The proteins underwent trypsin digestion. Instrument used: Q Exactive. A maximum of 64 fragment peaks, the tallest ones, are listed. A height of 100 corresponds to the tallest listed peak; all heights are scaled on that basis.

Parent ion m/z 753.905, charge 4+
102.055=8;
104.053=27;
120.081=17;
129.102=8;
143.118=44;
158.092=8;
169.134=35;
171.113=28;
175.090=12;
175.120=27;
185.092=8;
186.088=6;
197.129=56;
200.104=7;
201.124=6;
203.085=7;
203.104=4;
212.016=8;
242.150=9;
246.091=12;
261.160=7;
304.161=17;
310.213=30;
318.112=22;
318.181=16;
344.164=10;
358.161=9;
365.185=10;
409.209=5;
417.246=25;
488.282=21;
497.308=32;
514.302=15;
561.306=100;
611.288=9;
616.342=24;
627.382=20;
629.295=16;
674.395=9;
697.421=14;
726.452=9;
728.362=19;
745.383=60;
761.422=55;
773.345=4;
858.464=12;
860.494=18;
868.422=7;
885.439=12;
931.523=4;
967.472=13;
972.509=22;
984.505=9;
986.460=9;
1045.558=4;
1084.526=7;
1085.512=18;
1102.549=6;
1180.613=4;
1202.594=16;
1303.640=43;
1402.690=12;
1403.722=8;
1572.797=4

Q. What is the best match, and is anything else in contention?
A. GIAQAANTTGVPVIFGIVTTENIEQAIER (prob. 0.99)

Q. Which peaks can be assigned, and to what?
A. 102.06 -> imm E | 120.08 -> imm F | 143.12 -> a2 | 158.09 -> y1-NH3 | 169.13 -> int VP-CO | 171.11 -> b2 | 175.12 -> y1 | 185.09 -> int TT-H2O | 186.09 -> int AN | 197.13 -> int VP | 200.10 -> int AQ | 201.12 -> int VT | 203.10 -> int TT | 242.15 -> b3 | 261.16 -> int IF | 304.16 -> y2 | 310.21 -> int PVI | 318.18 -> int IFG | 417.25 -> y3 | 488.28 -> y4 | 514.30 -> int PVIFG | 616.34 -> y5 | 627.38 -> int PVIFGI | 728.36 -> y6-NH3 | 745.38 -> y6 | 858.46 -> y7 | 868.42 -> b10-NH3 | 885.44 -> b10 | 967.47 -> b11-NH3 | 972.51 -> y8 | 984.51 -> b11 | 1084.53 -> y9-NH3 | 1180.61 -> b13 | 1202.59 -> y10 | 1303.64 -> y11 | 1402.69 -> y12 | 1572.80 -> y14

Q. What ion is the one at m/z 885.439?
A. The peak at m/z 885.439 is b10: the first 10 residues (GIAQAANTTG), charge 1+.

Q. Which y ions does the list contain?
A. y1, y2, y3, y4, y5, y6, y7, y8, y10, y11, y12 and y14.